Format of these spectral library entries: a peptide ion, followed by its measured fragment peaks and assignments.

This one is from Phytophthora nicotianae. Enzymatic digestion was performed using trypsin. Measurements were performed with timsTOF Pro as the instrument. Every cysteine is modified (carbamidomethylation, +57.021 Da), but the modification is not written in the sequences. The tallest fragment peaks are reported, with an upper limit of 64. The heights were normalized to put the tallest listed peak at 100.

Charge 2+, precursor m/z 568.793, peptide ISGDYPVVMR
(342.097 1)
(360.202 1)
(373.175 5) [b4]
(377.158 3)
(394.114 1)
(395.167 3)
(406.143 2)
(409.200 2)
(411.200 2)
(423.150 4) [internal SGDY]
(450.584 2)
(468.728 1)
(473.117 1)
(491.224 2)
(504.299 3) [y4]
(508.243 8) [a5]
(508.905 1)
(512.263 3)
(527.280 1)
(527.716 1)
(535.552 1)
(536.238 5) [b5]
(559.277 1)
(559.680 1)
(580.306 2)
(584.224 1)
(584.324 2) [y5-NH3]
(601.351 54) [y5]
(603.350 2)
(605.298 1)
(607.259 9)
(629.260 1)
(630.311 1)
(633.320 2)
(641.318 2)
(641.526 2)
(677.348 1)
(679.246 1)
(684.359 1)
(702.884 2)
(732.363 2) [b7]
(743.326 1)
(762.358 7)
(763.373 1)
(764.414 35) [y6]
(767.408 1)
(823.440 1)
(857.400 1)
(862.385 2)
(879.442 11) [y7]
(889.412 3)
(890.367 4)
(919.449 3)
(936.465 79) [y8]
(938.475 2)
(983.425 4)
(1005.482 3) [y9-H2O]
(1007.489 2)
(1023.496 100) [y9]
(1034.472 2)
(1036.436 2)
(1037.472 1)
(1119.558 3)
(1136.588 24) [precursor]
Probability: 0.99

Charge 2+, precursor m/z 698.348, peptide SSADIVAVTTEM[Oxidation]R
(278.164 2)
(328.186 3)
(361.140 22) [b4]
(399.228 2) [internal ADIV]
(414.170 2)
(417.247 2)
(428.216 4)
(429.202 2)
(446.229 4) [a5]
(451.220 2)
(456.213 13) [b5-H2O]
(458.250 2)
(460.210 9)
(462.229 2)
(470.263 2)
(474.221 18) [b5]
(477.227 2)
(484.270 2)
(486.255 2)
(488.255 4)
(494.288 2)
(500.254 2)
(503.258 1)
(527.269 4)
(531.245 5)
(537.270 2)
(538.275 4)
(545.282 4)
(552.250 7) [y4]
(555.286 10) [b6-H2O]
(573.292 18) [b6]
(579.273 2)
(589.305 7)
(626.320 4) [b7-H2O]
(629.307 2)
(644.328 12) [b7]
(653.300 51) [y5]
(656.340 2)
(688.361 9)
(700.042 2)
(725.391 3) [b8-H2O]
(726.463 1)
(734.339 3)
(743.401 7) [b8]
(746.382 1)
(752.367 41) [y6]
(755.379 1)
(759.409 27) [y7-CH4SO]
(786.435 1)
(806.403 2)
(823.402 100) [y7]
(829.391 2)
(858.470 22) [y8-CH4SO]
(904.456 2) [y8-H2O]
(922.470 91) [y8]
(924.472 6)
(1035.555 15) [y9]
(1037.555 5)
(1086.593 2) [y10-CH4SO]
(1150.580 13) [y10]
(1221.623 3) [y11]
(1377.720 8)
(1396.759 9)
(1525.169 2)
Probability: 0.99

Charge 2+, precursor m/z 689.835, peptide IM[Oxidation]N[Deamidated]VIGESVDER
(261.127 2) [b2]
(263.080 3)
(312.166 3)
(334.141 3)
(335.165 2)
(362.140 5) [internal M[Oxidation]N[Deamidated]V]
(368.195 2)
(376.155 16) [b3]
(387.201 2)
(419.188 2) [y3]
(441.276 2)
(447.230 15) [a4]
(474.245 2)
(475.225 30) [b4]
(514.232 2)
(518.264 2) [y4]
(532.239 2)
(560.316 5) [a5]
(570.289 3) [b5-H2O]
(588.311 22) [b5]
(591.776 2)
(605.292 12) [y5]
(607.302 6)
(608.809 1)
(616.308 2)
(622.292 1)
(625.307 3)
(633.293 3) [y11++]
(633.799 11)
(646.323 2)
(648.833 4)
(661.275 2)
(668.309 2)
(672.832 2)
(674.280 2)
(734.334 6) [y6]
(773.350 2) [y7-H2O]
(774.372 7) [b7]
(779.365 2)
(785.336 2)
(791.358 93) [y7]
(794.308 2)
(844.444 2)
(859.426 2)
(893.418 1)
(904.441 86) [y8]
(939.453 2)
(960.481 2) [b9]
(963.532 12)
(977.470 2)
(1003.513 17) [y9]
(1011.490 3)
(1101.524 2) [y10-NH3]
(1117.548 2)
(1118.539 43) [y10]
(1151.584 2)
(1201.582 5) [y11-CH4SO]
(1247.546 3) [y11-H2O]
(1265.580 4) [y11]
(1288.659 3)
(1314.653 24)
(1360.708 8)
(1378.659 100) [precursor]
(2240.532 2)
Probability: 0.99